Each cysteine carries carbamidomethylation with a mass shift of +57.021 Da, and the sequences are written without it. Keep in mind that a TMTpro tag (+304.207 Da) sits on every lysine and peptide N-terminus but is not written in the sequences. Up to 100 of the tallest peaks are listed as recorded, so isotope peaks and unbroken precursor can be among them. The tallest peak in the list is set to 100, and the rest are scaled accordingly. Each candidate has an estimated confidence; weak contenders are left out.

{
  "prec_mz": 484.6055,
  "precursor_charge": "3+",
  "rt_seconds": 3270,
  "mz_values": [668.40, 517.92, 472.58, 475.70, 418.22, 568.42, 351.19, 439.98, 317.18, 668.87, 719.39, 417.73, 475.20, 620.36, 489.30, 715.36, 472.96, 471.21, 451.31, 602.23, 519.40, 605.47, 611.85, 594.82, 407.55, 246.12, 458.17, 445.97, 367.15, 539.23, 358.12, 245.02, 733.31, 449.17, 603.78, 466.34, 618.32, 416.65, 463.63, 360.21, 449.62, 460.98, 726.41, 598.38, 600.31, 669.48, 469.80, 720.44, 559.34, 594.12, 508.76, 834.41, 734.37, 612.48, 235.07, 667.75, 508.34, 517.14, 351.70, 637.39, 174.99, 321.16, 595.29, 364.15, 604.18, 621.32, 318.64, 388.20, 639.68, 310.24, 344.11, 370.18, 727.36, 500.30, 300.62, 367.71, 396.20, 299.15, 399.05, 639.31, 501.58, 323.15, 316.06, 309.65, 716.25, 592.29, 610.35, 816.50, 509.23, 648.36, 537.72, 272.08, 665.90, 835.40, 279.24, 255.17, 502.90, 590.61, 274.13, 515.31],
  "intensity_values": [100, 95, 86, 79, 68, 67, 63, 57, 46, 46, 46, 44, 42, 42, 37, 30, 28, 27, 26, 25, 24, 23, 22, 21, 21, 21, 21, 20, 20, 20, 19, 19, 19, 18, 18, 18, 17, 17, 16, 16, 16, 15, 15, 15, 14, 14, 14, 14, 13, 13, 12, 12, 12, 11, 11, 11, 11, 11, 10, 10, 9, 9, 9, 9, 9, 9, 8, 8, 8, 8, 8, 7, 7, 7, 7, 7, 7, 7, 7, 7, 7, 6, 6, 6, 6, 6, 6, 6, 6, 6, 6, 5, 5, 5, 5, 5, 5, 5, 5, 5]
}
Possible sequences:
* TLTVDEATAAR (high)
Mass error: -0.4 ppm
Bond coverage: 9 of 10
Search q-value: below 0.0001
Source protein: Phenylalanine--tRNA ligase beta subunit (pheT, A0A291Q3X9)
Residues: 809-819
Species: Streptomyces formicae
Measured neutral mass: 1450.795 Da
Assignments:
| m/z | ion |
|---|---|
| 174.99 | y1+ |
| 246.12 | y2+ |
| 299.15 | y3-H2O+ |
| 309.65 | y6++ |
| 317.18 | y3+ |
| 367.15 | y7++ |
| 416.65 | y8++ |
| 417.73 | b5++ |
| 418.22 | y4+ |
| 489.30 | y5+ |
| 517.92 | b7++ |
| 519.40 | b2+ |
| 568.42 | b8++ |
| 592.29 | a3+ |
| 603.78 | b9++ |
| 618.32 | y6+ |
| 620.36 | b3+ |
| 621.32 | b3+ M+1 |
| 639.31 | b10++ |
| 719.39 | b4+ |
| 720.44 | b4+ M+1 |
| 733.31 | y7+ |
| 734.37 | y7+ M+1 |
| 816.50 | b5-H2O+ |
| 834.41 | b5+ |
| 835.40 | b5+ M+1 |

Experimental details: Sample organism: Streptomyces formicae. Sample details: material: whole-cell biomass; medium: SFM agar; time: 5 days growth. The proteins were cleaved with trypsin. Fragmentation was carried out by CID, with Orbitrap Eclipse as the instrument. Fragment tolerance: 0.5 m/z.